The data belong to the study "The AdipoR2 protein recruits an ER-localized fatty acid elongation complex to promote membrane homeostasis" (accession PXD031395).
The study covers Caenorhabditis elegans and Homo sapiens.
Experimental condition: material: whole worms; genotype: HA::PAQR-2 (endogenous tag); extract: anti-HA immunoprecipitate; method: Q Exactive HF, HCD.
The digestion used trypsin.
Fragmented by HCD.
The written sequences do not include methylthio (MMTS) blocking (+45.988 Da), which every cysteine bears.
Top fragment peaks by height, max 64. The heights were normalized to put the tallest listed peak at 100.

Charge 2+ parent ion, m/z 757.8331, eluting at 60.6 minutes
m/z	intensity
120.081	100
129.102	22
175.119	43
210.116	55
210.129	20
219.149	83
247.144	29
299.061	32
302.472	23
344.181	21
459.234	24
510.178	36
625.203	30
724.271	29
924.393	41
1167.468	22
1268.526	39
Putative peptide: FVTNESLVDACDR
P(correct): 0.99
Chemical formula: C62H99N17O23S2
Theoretical neutral mass: 1513.6541 Da
Error: -1.6 ppm
Backbone bonds with an ion: 7 of 12
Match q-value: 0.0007
Protein's organism: Caenorhabditis elegans
Order not shown by the fragments: F1-V2, N4-E5, S6-L7, A10-D12
Explained peaks:
- 175.12: y1+
- 510.18: y4+
- 625.20: y5+
- 724.27: y6+
- 924.39: y8+
- 1167.47: y10+
- 1268.53: y11+
- 247.14: b2+
- 219.15: a2+
- 120.08: immonium F